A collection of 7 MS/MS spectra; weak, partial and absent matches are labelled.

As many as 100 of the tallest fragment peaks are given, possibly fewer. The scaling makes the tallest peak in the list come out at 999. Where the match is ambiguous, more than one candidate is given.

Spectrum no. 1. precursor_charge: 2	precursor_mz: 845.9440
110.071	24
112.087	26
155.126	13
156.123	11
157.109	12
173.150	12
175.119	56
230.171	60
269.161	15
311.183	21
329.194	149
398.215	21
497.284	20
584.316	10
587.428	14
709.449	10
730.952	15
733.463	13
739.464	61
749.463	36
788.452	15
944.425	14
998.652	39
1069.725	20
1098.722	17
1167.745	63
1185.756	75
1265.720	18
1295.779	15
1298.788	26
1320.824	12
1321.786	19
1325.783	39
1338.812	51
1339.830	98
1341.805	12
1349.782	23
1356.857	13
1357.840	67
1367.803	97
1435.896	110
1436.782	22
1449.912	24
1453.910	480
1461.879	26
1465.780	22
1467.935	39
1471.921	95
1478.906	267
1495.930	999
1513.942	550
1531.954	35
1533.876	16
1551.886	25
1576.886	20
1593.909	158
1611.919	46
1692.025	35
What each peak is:
175.12 → y1
329.19 → y3
587.43 → b1
157.11 → y1-H2O
311.18 → y3-H2O
398.22 → y4-H3PO4
497.28 → y5-H3PO4
584.32 → y6-H3PO4
998.65 → b5-H3PO4
112.09 → imm. R-NH3
230.17 → cleaved tag
Putative peptide: (tmt)-K(tmt)S(ph)RVSVS(ph)PGR 85%; (tmt)-K(tmt)SRVS(ph)VS(ph)PGR 5%
Localization is not certain.

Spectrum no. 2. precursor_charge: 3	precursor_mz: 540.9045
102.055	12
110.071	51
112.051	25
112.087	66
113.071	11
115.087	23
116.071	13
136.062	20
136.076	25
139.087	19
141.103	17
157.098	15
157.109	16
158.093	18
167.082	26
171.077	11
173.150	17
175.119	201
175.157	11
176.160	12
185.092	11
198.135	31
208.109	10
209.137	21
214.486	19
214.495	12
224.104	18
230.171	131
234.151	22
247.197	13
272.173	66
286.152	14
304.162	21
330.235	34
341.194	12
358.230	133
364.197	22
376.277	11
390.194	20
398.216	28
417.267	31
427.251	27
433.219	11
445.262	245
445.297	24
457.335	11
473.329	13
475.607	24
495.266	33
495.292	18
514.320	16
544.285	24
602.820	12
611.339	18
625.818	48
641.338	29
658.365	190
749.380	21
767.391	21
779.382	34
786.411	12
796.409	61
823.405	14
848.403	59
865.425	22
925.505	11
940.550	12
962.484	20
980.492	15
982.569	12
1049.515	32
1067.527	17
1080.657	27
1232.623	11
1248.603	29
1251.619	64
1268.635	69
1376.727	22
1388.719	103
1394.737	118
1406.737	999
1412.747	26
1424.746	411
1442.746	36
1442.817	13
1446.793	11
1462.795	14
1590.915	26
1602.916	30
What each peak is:
175.12 → y1
304.16 → y2
658.37 → y5
358.23 → b1
445.26 → b2
157.11 → y1-H2O
158.09 → y1-NH3
286.15 → y2-H2O
544.29 → y4-NH3
641.34 → y5-NH3
364.20 → y6-H3PO4++
427.25 → b2-H2O
611.34 → b4-H3PO4
330.24 → a1
417.27 → a2
514.32 → a3
102.06 → imm. E
112.09 → imm. R-NH3
230.17 → cleaved tag
Putative peptide: (tmt)-QSPS(ph)SS(ph)PTRER 50%; (tmt)-QSPSS(ph)S(ph)PTRER 40%
Localization is not certain.

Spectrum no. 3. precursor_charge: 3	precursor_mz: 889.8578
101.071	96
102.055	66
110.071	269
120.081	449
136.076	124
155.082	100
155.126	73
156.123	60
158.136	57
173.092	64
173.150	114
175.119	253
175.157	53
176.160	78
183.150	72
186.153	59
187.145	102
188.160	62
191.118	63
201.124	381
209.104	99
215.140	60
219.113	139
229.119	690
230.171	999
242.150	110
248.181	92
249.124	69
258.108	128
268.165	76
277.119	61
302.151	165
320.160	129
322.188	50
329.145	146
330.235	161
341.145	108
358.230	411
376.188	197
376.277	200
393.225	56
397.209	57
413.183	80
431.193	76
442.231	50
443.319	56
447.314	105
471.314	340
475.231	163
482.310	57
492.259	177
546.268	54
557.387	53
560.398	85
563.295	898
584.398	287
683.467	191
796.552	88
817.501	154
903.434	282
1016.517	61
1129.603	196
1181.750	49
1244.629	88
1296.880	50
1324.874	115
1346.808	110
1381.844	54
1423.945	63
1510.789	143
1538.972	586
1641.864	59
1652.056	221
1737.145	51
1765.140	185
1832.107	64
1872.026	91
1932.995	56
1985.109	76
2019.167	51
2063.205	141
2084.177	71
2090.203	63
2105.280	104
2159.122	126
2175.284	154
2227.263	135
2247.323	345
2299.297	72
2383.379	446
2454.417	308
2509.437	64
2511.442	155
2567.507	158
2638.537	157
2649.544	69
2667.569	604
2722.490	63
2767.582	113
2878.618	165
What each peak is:
175.12 → y1
492.26 → y4
563.30 → y5
903.43 → y8
1016.52 → y9
1129.60 → y10
1244.63 → y11
1872.03 → y15
1985.11 → y16
2084.18 → y17
358.23 → b1
471.31 → b2
584.40 → b3
683.47 → b4
796.55 → b5
1324.87 → b8
1423.95 → b9
1538.97 → b10
1652.06 → b11
1765.14 → b12
2105.28 → b15
475.23 → y4-NH3
546.27 → y5-NH3
330.24 → a1
443.32 → a2
1296.88 → a8
1737.15 → a12
2667.57 → p
341.15 → internal PQD
101.07 → imm. Q
136.08 → imm. Y
230.17 → cleaved tag
Putative peptide: (tmt)-QLIVLGNK(tmt)VDLLPQDAPGYR 99%

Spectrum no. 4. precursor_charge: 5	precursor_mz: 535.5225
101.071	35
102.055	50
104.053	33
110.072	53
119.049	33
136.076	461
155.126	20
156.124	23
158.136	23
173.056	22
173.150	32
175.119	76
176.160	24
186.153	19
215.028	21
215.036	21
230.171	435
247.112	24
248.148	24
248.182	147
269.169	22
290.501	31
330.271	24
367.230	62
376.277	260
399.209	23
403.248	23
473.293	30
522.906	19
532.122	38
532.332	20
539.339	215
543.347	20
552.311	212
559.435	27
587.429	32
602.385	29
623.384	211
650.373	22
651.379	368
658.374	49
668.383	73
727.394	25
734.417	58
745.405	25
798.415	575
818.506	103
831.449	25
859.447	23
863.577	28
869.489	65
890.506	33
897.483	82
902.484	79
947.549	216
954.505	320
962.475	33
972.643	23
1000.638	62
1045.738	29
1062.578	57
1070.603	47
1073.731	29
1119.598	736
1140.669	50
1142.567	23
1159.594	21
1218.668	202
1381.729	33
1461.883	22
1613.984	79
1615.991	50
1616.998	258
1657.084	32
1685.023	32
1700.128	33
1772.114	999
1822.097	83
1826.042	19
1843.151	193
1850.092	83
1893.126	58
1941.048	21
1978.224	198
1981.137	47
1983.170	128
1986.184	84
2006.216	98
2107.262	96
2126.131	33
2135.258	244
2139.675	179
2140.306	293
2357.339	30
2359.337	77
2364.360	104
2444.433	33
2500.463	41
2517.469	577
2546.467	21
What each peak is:
376.28 → y1
539.34 → y2
668.38 → y3
831.45 → y4
902.48 → y5
587.43 → b1
1073.73 → b3
1657.08 → b6
1772.11 → b7
1843.15 → b8
2006.22 → b9
2135.26 → b10
650.37 → y3-H2O
1140.67 → b11-H2O++
559.44 → a1
1045.74 → a3
1978.22 → a9
2107.26 → a10
532.12 → p-NH3^5
102.06 → imm. E
136.08 → imm. Y
230.17 → cleaved tag
Putative peptide: (tmt)-K(tmt)EK(tmt)PK(tmt)EDAYEYK(tmt) 99%

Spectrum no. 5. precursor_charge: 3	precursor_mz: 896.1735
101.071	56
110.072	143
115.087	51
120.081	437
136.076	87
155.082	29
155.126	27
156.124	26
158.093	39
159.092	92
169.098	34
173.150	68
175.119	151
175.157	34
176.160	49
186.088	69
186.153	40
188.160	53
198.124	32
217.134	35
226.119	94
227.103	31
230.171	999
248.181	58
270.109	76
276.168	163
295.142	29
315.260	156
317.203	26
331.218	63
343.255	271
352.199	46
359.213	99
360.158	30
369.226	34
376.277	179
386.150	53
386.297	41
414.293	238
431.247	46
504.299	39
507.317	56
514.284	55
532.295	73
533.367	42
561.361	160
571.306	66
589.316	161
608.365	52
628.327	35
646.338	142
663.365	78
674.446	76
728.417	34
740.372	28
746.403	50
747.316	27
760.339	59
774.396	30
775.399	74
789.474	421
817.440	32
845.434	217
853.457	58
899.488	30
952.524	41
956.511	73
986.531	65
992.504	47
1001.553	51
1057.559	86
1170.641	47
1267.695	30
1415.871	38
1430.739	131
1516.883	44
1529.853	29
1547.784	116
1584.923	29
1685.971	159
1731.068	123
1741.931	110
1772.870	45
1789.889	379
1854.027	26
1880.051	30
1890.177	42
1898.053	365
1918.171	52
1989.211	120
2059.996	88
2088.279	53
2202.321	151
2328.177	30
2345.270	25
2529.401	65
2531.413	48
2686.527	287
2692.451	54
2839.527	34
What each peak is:
376.28 → y1
507.32 → y2
608.37 → y3
899.49 → y6
956.51 → y7
1057.56 → y8
1170.64 → y9
1584.92 → y11
1685.97 → y12
1898.05 → y14
343.26 → b1
414.29 → b2
561.36 → b3
674.45 → b4
789.47 → b5
1001.55 → b7
1516.88 → b10
1880.05 → y14-H2O
315.26 → a1
386.30 → a2
533.37 → a3
2686.53 → p
728.42 → internal PDTGK(tmt)
120.08 → imm. F
230.17 → cleaved tag
Putative peptide: (tmt)-LAFLDPDTGK(tmt)LTGGSFTMK(tmt) 99%

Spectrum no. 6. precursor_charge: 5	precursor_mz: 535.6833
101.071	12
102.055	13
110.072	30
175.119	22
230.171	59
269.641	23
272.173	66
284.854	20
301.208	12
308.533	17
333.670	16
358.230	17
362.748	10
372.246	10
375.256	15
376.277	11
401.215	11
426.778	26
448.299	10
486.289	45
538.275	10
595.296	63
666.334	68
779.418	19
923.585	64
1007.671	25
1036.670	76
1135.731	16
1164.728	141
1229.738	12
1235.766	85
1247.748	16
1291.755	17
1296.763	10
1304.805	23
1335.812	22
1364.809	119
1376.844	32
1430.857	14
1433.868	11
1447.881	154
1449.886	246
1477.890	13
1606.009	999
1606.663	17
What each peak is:
175.12 → y1
358.23 → b1
486.29 → b2
401.22 → y6-NH3++
1247.75 → b7-H2O
101.07 → imm. Q
110.07 → imm. H
230.17 → cleaved tag
Putative peptide: (tmt)-QQPPPMK(tmt)AC(cam)LSC(cam)HQQIHR 60%; something else 40%

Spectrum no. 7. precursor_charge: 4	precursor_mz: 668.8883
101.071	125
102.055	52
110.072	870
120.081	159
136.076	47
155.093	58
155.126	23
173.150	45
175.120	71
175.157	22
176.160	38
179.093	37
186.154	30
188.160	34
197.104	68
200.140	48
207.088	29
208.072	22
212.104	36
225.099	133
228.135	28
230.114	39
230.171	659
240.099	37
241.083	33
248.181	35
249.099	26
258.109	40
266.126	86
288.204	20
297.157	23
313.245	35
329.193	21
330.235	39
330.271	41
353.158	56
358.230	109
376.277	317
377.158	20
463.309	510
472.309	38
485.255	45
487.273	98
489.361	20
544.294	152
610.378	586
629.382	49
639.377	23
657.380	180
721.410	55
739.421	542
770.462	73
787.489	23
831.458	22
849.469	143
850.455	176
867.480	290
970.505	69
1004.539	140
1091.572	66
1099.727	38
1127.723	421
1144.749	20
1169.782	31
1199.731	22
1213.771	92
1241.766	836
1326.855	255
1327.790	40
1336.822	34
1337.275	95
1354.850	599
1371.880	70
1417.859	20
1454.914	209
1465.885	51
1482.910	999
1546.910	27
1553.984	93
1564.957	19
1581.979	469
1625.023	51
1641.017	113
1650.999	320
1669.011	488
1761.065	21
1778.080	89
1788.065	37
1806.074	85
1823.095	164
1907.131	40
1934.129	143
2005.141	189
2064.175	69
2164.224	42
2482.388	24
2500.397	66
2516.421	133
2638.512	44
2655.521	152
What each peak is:
376.28 → y1
463.31 → y2
610.38 → y3
739.42 → y4
867.48 → y5
1004.54 → y6
1091.57 → y7
358.23 → b1
487.27 → b2
544.29 → b3
657.38 → b4
770.46 → b5
1127.72 → b6
1241.77 → b7
1354.85 → b8
1482.91 → b9
1581.98 → b10
1669.01 → b11
1806.07 → b12
1934.13 → b13
721.41 → y4-H2O
849.47 → y5-H2O
850.46 → y5-NH3
1465.89 → b9-NH3
1564.96 → b10-NH3
1651.00 → b11-H2O
1788.07 → b12-H2O
330.24 → a1
629.38 → a4
1099.73 → a6
1213.77 → a7
1326.86 → a8
1454.91 → a9
1553.98 → a10
1641.02 → a11
1778.08 → a12
197.10 → internal SH-CO
200.14 → internal NI-CO
207.09 → internal SH-H2O
225.10 → internal SH
228.14 → internal NI
230.11 → internal QE-CO
240.10 → internal QE-H2O
258.11 → internal QE
266.13 → internal HQ
353.16 → internal SHQ
472.31 → internal K(tmt)N
101.07 → imm. Q
102.06 → imm. E
110.07 → imm. H
120.08 → imm. F
230.17 → cleaved tag
Putative peptide: (tmt)-QEGLLK(tmt)NIQVSHQEFSK(tmt) 99%

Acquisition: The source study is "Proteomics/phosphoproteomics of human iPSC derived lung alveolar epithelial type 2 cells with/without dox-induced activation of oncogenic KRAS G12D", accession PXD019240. The sample was sourced from Homo sapiens. Protein cleavage by trypsin. Acquired on Q Exactive HF-X. The software merged each recognised isotope cluster into one peak at charge 1.